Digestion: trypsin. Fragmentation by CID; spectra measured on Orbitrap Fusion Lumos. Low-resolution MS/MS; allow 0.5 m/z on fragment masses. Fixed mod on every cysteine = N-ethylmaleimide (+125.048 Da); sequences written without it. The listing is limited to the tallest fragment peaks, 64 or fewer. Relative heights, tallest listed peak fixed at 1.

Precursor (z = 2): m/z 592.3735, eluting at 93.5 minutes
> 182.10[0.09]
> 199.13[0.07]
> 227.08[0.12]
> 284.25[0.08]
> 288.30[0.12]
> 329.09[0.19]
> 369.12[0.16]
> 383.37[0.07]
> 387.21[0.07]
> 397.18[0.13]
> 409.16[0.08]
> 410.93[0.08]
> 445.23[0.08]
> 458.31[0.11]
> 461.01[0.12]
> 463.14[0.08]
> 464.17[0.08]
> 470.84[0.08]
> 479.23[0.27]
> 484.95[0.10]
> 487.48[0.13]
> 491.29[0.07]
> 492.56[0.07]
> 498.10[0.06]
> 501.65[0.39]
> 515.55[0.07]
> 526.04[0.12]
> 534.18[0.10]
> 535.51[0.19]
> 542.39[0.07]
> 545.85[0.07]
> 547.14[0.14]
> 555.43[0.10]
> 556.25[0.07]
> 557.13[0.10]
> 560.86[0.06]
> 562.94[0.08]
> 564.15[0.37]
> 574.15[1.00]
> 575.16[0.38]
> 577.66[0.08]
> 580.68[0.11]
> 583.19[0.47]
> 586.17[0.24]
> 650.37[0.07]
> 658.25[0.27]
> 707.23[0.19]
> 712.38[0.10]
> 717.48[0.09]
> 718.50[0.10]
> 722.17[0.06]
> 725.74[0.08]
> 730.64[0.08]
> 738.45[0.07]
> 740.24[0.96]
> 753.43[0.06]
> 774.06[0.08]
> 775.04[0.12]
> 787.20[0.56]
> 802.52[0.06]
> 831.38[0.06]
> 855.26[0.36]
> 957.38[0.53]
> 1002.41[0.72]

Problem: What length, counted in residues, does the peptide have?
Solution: Its length is 11 residues.

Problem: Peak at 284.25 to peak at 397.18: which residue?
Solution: Difference 112.93, in line with leucine or isoleucine (L/I) (residue mass 113.08).

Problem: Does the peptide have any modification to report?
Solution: No, none to report.

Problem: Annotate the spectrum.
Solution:
199.13 a2
227.08 b2
284.25 b3
288.30 y2
369.12 a4 or y3-H2O
387.21 y3
397.18 b4
479.23 y9++
498.10 a5
526.04 b5
658.25 y6
787.20 y7
957.38 y9

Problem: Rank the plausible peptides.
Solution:
- ILGIEGTLVLR [99%]

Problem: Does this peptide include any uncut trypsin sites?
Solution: Zero.

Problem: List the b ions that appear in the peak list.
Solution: b2, b3, b4 and b5.

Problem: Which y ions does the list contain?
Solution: y2, y3, y6, y7 and y9.

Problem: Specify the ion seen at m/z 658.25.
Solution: Peak at m/z 658.25, assigned y6: the last 6 residues (GTLVLR), charge 1+.